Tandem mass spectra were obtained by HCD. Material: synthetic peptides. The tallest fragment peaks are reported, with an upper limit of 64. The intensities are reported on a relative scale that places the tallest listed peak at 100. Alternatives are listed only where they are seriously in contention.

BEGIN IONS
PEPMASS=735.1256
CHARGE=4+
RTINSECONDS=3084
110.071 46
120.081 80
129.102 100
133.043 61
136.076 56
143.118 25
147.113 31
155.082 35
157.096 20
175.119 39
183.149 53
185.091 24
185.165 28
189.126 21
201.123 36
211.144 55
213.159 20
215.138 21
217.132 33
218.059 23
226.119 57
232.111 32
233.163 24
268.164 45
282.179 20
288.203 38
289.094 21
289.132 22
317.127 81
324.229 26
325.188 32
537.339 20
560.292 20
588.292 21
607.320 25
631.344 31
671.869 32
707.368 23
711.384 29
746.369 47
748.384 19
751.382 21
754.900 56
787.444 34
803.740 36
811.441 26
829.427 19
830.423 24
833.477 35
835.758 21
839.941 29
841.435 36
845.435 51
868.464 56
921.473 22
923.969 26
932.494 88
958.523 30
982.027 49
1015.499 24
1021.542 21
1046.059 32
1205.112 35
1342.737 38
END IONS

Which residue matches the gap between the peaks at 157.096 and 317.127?
The match is cysteine (C) with carbamidomethylation: gap 160.031, residue mass 160.031.

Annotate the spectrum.
129.102 a2+
932.494 y16++
317.127 b3+
133.043 imm. C(cam)
226.119 internal GPA
868.464 y15++
754.900 y13++
982.027 y17++
746.369 b19+++
110.071 imm. H
175.119 y1+
803.740 y21+++
841.435 y22+++
1205.112 y21++
1046.059 y18++
711.384 y12++
811.441 y14++
289.132 a3+
588.292 y6+
157.096 b2+

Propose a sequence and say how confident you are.
1. VGC(cam)VLGTC(cam)QVQNLSHRLWQLMGPAGR 0.99